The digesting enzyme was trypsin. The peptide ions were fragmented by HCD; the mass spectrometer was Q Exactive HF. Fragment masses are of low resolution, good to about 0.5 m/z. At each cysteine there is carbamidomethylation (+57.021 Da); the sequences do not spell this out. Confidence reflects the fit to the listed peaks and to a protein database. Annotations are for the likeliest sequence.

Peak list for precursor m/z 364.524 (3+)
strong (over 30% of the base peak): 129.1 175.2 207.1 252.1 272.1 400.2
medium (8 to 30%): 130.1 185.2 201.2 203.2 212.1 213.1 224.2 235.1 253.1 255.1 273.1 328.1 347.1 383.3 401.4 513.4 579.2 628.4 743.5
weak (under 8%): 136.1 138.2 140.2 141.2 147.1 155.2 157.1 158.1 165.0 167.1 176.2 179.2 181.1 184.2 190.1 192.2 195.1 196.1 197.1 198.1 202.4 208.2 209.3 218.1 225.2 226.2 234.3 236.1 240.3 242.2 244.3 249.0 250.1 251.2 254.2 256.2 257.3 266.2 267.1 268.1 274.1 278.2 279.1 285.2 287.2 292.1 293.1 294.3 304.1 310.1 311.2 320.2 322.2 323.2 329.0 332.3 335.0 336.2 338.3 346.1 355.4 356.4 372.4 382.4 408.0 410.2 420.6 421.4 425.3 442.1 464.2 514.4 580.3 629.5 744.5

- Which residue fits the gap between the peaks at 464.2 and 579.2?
  Observed 115.0, residue mass 115.0, matched to aspartate (D).

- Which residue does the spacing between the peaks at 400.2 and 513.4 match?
  The match is leucine or isoleucine (L/I): gap 113.2, residue mass 113.1.

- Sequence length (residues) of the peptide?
  It has 9 residues.

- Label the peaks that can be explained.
  272.1,y2
252.1,b2
175.2,y1
400.2,y3
235.1,b2-NH3
255.1,y2-NH3
743.5,y6
513.4,y4
579.2,b5
401.4,y3 isotope
628.4,y5
383.3,y3-NH3
347.1,b6++
744.5,y6 isotope
629.5,y5 isotope
514.4,y4 isotope
464.2,b4
580.3,b5 isotope

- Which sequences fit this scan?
  HNPDDIKPR
Reliability: 99%
Lower-ranked matches: nothing close

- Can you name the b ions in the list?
  b2, b4, b5 and b6.

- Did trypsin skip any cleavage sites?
  No missed sites.